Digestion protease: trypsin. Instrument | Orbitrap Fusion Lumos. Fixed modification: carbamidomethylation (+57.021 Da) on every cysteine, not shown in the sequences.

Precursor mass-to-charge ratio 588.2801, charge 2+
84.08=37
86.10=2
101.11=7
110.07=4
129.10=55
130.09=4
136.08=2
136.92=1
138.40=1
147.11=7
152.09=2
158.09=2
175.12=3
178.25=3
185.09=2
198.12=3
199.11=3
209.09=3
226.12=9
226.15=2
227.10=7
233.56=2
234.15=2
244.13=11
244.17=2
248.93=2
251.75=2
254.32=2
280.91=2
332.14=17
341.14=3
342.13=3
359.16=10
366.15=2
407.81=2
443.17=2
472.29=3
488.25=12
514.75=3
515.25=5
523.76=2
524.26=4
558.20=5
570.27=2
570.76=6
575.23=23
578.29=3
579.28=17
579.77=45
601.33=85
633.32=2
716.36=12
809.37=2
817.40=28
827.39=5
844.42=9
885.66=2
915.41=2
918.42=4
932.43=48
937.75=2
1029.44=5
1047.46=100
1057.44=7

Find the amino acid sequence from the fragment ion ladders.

Converting the precursor at m/z 588.2801 (2+) to neutral mass gives 1174.546 Da.

From the C-terminus, the y series, with water plus one proton (19.018) as its origin:
y(n) 332.14: +313.12 = a gap, not read here
y(n) 488.25: +156.11 = R
y(n) 601.33: +113.08 = L/I
y(n) 716.36: +115.03 = D
y(n) 817.40: +101.04 = T
y(n) 932.43: +115.03 = D
y(n) 1047.46: +115.03 = D
The gap from the last y ion to the whole peptide (MH+) is 128.09, which corresponds to K

b ions, from the N-terminus, starting at a proton (1.007):
b2 244.13: +243.12 = possibly D + K, or R + S
b3 359.16: +115.03 = D
b5 575.23: +216.07 = possibly D + T, or E + S
b7 844.42: +269.19 = possibly L/I + R
Spacing between the final b ion and MH+ minus water: 313.12 = a gap, not read here

From these steps alone: KDDTDLR[313.12 Da]. Each L may be isoleucine.

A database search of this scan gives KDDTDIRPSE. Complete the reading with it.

313.12: PSE, 313.127 by calculation
Total: 1174.547 Da calculated, 1174.546 Da from the precursor.

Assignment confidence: near certain, 99%
Fragment ions: [(84.08, "immonium K-NH3"), (86.10, "immonium L/I"), (101.11, "a1"), (185.09, "internal-PS"), (226.12, "b2-H2O"), (227.10, "b2-NH3"), (244.13, "b2"), (332.14, "y3"), (341.14, "b3-H2O"), (342.13, "b3-NH3"), (359.16, "b3"), (443.17, "b4-NH3"), (488.25, "y4"), (514.75, "b9 2+"), (558.20, "b5-NH3"), (575.23, "b5"), (579.28, "parent-H2O 2+"), (579.77, "parent-NH3 2+"), (601.33, "y5"), (716.36, "y6"), (817.40, "y7"), (827.39, "b7-NH3"), (844.42, "b7"), (915.41, "y8-NH3"), (932.43, "y8"), (1029.44, "y9-H2O"), (1047.46, "y9")]